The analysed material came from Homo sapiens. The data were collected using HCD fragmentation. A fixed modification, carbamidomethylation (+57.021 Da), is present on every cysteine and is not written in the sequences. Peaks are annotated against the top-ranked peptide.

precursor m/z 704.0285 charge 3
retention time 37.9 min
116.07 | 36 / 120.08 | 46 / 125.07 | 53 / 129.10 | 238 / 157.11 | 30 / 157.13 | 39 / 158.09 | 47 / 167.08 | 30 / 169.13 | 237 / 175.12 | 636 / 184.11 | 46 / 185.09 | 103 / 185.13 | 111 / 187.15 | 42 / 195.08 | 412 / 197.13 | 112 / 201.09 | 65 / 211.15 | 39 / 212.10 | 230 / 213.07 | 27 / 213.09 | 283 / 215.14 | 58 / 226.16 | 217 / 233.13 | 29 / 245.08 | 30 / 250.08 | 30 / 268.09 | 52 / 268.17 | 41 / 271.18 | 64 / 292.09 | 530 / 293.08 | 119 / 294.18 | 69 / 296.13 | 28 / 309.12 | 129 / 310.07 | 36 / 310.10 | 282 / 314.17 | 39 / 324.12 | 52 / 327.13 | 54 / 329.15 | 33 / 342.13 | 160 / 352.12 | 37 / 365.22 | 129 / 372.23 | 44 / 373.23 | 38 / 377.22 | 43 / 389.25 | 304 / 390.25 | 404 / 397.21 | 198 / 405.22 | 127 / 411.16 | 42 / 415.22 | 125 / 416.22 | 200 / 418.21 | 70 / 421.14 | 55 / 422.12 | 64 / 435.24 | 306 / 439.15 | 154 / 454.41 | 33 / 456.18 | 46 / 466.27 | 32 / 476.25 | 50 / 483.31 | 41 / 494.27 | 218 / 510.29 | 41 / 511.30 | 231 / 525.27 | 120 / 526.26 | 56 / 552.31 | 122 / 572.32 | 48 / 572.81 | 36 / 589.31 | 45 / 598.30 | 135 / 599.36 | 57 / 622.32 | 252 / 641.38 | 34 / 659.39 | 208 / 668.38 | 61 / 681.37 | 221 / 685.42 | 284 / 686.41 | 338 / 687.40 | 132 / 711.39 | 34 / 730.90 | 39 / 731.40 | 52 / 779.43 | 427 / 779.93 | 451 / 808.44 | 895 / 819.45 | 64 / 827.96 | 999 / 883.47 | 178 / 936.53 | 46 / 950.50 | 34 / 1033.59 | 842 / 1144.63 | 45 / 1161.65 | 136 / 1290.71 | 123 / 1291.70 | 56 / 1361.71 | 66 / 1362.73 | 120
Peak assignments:
mz,ion
175.12,y1 +R
435.24,y3 +PY
598.30,y4 +Y
711.39,y5 +L
808.44,y6 +P
936.53,y7 +K
1033.59,y8 +P
1161.65,y9 +Q
1290.71,y10 +E
1361.71,y11 +A
681.37,y11 2+
730.90,y12 2+ +V
779.43,y13 2+ +P
827.96,y14 2+ +P
212.10,b2 +NP
327.13,b3 +D
456.18,b4 +E
157.11,y1-H2O
158.09,y1-NH3
418.21,y3-NH3
1144.63,y9-NH3
572.81,y9-NH3 2+
819.45,y14-NH3 2+
883.47,y15-H2O 2+
195.08,b2-NH3
309.12,b3-H2O
310.10,b3-NH3
439.15,b4-NH3
184.11,a2
169.13,int. PV-CO
185.09,int. PD-CO
197.13,int. PV
201.09,int. AE
211.15,int. PL
213.09,int. PD
226.16,int. PK
245.08,int. DE
268.17,int. PVA
294.18,int. PPV
324.12,int. PDE-H2O
329.15,int. AEQ
342.13,int. PDE
365.22,int. PPVA
397.21,int. PVAE
494.27,int. PPVAE
525.27,int. PVAEQ
599.36,int. PKPLY
622.32,int. PPVAEQ
731.40,y12 2+ M+1
779.93,y13 2+ M+1
Proposed sequence: NPDEPPVAEQPKPLYPYR (confidence 99%)
Modified residues: none | Elemental formula: C97H144N24O29 | Matched intensity: 66% | Cleavages seen: 15 of 17 | Protein match: Centrosomal protein of 76 kDa (CEP76, Q8TAP6) | Position in protein: 437-454 | Species: Homo sapiens | Order not fixed by the main ion series: N1-P2, P16-Y17